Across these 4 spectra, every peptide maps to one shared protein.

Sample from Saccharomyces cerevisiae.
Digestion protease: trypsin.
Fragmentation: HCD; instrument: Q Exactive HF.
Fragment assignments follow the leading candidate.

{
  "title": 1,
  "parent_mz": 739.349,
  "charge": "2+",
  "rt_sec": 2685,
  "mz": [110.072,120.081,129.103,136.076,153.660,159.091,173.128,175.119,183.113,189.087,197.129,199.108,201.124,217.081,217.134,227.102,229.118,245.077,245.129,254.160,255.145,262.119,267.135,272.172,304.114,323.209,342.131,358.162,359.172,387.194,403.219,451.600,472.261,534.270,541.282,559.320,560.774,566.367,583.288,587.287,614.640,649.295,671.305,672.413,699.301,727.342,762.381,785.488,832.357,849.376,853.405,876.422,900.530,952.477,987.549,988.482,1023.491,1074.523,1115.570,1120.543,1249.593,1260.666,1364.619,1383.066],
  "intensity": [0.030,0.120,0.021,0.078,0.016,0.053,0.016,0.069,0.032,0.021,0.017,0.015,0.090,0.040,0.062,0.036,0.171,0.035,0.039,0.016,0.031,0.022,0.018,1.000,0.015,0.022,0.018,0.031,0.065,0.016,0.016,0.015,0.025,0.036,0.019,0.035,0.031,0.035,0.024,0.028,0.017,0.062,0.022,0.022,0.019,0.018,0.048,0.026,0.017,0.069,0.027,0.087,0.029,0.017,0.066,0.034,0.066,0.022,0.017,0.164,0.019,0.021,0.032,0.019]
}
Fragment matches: [(175.119, "y1"), (272.172, "y2"), (387.194, "y3"), (534.270, "y4"), (649.295, "y5"), (762.381, "y6"), (876.422, "y7"), (1023.491, "y8"), (1120.543, "y9"), (560.774, "y9(2+)"), (1249.593, "y10"), (1364.619, "y11"), (229.118, "b2"), (358.162, "b3"), (254.160, "y2-H2O"), (255.145, "y2-NH3"), (699.301, "b6-NH3"), (201.124, "a2"), (199.108, "int EP-CO"), (217.081, "int DE-CO"), (217.134, "int PF-CO"), (227.102, "int EP"), (245.077, "int DE"), (245.129, "int PF"), (262.119, "int FN"), (342.131, "int DEP"), (359.172, "int PFN"), (587.287, "int PFNLD"), (120.081, "imm F")]
Candidate sequences:
#1 IDEPFNLDFDPR - 0.99

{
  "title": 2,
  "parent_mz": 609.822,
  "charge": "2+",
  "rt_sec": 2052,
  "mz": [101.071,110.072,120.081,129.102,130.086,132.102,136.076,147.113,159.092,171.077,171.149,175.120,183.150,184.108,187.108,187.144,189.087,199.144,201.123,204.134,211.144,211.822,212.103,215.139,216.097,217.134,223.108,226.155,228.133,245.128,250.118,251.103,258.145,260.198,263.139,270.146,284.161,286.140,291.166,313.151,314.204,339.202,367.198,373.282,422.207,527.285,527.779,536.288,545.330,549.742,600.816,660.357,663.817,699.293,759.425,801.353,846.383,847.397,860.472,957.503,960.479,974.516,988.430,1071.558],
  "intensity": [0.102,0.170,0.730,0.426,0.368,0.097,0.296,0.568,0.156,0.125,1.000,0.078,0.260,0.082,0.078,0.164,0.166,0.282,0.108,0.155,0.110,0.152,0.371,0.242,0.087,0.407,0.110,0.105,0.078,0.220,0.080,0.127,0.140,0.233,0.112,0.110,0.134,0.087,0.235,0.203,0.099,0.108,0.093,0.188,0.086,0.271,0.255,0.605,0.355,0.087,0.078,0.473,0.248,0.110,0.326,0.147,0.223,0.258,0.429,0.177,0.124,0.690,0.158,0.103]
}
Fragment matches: [(147.113, "y1"), (260.198, "y2"), (373.282, "y3"), (545.330, "y5"), (660.357, "y6"), (759.425, "y7"), (860.472, "y8"), (974.516, "y9"), (536.288, "y10(2+)"), (245.128, "b2"), (129.102, "y1-H2O"), (130.086, "y1-NH3"), (527.285, "y10-H2O(2+)"), (527.779, "y10-NH3(2+)"), (217.134, "a2"), (600.816, "parent-H2O(2+)"), (184.108, "int PN-CO"), (201.123, "int TV"), (212.103, "int PN"), (216.097, "int NT"), (286.140, "int GDL"), (313.151, "int PNT"), (120.081, "imm F")]
Candidate sequences:
#1 FPNTVDGDLLK - 0.99

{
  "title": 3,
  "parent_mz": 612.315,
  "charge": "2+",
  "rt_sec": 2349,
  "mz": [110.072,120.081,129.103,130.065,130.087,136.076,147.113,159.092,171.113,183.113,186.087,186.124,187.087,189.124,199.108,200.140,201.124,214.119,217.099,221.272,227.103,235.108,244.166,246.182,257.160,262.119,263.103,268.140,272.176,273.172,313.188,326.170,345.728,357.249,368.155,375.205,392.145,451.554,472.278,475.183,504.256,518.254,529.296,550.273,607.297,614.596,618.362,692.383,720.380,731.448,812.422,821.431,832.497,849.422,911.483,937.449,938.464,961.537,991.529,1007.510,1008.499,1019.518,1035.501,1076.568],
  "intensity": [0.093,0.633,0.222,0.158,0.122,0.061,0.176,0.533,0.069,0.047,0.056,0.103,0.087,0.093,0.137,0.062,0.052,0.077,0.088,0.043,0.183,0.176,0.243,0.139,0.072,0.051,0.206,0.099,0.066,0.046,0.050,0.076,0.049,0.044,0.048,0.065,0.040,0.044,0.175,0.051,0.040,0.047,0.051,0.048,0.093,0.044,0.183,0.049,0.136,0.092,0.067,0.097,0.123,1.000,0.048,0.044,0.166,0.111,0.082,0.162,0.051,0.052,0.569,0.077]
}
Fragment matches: [(147.113, "y1"), (244.166, "y2"), (357.249, "y3"), (618.362, "y5"), (731.448, "y6"), (832.497, "y7"), (961.537, "y8"), (1076.568, "y9"), (263.103, "b2"), (392.145, "b3"), (129.103, "y1-H2O"), (130.087, "y1-NH3"), (475.183, "b4-H2O"), (235.108, "a2"), (375.205, "int IFN"), (120.081, "imm F")]
Candidate sequences:
#1 FDETIFNLPK - 0.90

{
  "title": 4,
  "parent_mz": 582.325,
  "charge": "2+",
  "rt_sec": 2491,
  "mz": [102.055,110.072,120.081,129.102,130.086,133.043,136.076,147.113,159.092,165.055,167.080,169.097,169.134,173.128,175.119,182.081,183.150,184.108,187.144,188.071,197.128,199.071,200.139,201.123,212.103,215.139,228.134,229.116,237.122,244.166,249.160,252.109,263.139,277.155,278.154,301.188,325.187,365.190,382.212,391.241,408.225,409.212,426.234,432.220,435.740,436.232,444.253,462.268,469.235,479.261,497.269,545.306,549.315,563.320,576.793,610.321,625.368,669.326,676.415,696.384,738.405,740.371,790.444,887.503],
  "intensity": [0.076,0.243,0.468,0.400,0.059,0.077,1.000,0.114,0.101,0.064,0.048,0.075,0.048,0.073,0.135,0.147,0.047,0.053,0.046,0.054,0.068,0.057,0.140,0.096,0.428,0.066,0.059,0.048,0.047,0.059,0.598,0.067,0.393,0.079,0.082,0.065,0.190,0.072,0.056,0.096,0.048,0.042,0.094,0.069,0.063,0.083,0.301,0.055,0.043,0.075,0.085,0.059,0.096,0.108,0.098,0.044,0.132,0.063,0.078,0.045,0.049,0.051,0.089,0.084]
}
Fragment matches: [(263.139, "y2"), (391.241, "y3"), (462.268, "y4"), (563.320, "y5"), (676.415, "y6"), (790.444, "y7"), (887.503, "y8"), (444.253, "y8(2+)"), (277.155, "b2"), (545.306, "y5-H2O"), (435.740, "y8-NH3(2+)"), (249.160, "a2"), (184.108, "int PN-CO"), (187.144, "int LT-CO"), (197.128, "int LT-H2O"), (200.139, "int AK"), (212.103, "int PN"), (215.139, "int LT"), (228.134, "int NL"), (301.188, "int TAK"), (325.187, "int IPN"), (426.234, "int PNLT"), (497.269, "int PNLTA"), (625.368, "int PNLTAK"), (120.081, "imm F"), (136.076, "imm Y")]
Candidate sequences:
#1 YIPNLTAKPF - 0.99

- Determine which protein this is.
  Fatty acid synthase subunit beta (FAS1, P07149).